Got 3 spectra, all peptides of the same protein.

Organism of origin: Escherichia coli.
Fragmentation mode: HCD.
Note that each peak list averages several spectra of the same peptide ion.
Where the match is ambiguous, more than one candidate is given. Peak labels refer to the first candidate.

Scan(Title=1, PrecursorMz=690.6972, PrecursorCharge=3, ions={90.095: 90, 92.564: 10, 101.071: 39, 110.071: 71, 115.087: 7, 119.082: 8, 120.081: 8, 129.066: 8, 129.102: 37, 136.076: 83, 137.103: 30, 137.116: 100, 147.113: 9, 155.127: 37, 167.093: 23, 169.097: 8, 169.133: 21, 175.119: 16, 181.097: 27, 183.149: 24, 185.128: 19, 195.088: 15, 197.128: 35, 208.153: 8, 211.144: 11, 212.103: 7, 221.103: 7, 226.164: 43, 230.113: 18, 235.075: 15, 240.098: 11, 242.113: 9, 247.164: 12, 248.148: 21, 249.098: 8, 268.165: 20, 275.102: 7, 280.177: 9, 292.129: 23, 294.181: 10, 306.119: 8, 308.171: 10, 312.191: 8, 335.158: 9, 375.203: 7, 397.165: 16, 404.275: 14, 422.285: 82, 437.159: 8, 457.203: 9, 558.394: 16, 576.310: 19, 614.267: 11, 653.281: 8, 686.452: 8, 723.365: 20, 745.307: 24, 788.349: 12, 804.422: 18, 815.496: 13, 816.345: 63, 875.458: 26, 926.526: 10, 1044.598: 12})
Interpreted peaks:
y1 155.127
y2 226.164
y4 422.285
y5 558.394
y6 686.452
y7 815.496
y9 1044.598
b2 292.129
b5 614.267
b6 745.307
b7 816.345
b8++ 457.203
y1-H2O 137.116
y2-H2O 208.153
y4-H2O 404.275
y8-NH3 926.526
b2-NH3 275.102
a7 788.349
int PVA 268.165
int PLT-H2O 294.181
int PLT 312.191
int HGMA 397.165
imm. Q 101.071
imm. H 110.071
imm. Y 136.076
Interpretation: YQQHGMAPLTQEQK[+8.0142]PVAK[+8.0142] - 99%

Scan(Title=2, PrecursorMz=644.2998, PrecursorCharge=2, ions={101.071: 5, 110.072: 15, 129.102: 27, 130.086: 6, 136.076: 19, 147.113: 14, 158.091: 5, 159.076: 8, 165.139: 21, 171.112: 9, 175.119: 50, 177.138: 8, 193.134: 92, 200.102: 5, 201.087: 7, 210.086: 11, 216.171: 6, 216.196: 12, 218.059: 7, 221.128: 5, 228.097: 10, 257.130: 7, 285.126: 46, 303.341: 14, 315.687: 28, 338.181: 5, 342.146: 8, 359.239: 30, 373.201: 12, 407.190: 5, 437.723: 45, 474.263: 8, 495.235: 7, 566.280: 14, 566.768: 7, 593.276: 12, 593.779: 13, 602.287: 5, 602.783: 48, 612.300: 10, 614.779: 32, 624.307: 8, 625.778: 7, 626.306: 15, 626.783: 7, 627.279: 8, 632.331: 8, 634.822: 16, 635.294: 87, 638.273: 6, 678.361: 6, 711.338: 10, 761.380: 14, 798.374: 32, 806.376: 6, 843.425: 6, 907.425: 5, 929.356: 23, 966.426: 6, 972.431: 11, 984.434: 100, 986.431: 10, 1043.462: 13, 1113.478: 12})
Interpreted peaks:
y1 175.119
y3 359.239
y4 474.263
y5++ 315.687
y6++ 373.201
y7++ 437.723
y8++ 495.235
b2 228.097
b8 929.356
b10 1113.478
y1-NH3 158.091
y8-NH3 972.431
b2-H2O 210.086
a2 200.102
precursor-H2O++ 635.294
Interpretation: [+42.0106]-NAADEDRDALR - 99%

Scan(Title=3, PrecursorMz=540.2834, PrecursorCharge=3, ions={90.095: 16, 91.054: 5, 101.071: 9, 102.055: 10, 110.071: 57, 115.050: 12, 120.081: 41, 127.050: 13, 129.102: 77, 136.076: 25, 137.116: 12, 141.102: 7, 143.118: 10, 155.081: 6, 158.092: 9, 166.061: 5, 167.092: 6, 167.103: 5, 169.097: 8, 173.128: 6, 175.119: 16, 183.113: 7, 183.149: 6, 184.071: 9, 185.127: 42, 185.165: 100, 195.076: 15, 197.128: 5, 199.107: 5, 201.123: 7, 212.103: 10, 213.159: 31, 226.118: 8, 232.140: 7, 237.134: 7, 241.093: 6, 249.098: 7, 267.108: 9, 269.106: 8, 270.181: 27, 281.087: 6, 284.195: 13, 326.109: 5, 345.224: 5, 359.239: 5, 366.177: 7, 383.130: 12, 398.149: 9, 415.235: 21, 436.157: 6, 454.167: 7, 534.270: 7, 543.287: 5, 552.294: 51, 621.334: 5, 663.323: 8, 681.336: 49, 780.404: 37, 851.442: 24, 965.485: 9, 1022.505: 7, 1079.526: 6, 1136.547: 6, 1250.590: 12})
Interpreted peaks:
y1 185.127
y2 284.195
y3 415.235
y4 552.294
y5 681.336
y6 780.404
y7 851.442
y8 965.485
y9 1022.505
y10 1079.526
y11 1136.547
y13 1250.590
b2 213.159
b3 270.181
y5-H2O 663.323
a2 185.165
int GG 115.050
int EH-H2O 249.098
int EH 267.108
int HM 269.106
int VEH 366.177
int EHM 398.149
imm. E 102.055
imm. H 110.071
Interpretation: VIGVGGGGGNAVEHMVR[+10.0083] - 99%

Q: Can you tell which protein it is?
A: Cell division protein FtsZ (ftsZ, P0A9A6).

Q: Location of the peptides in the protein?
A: VIGVGGGGGNAVEHMVR (15-31), NAADEDRDALR (79-89), YQQHGMAPLTQEQKPVAK (339-356).

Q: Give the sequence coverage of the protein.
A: 12%, that is 46 of 383 residues.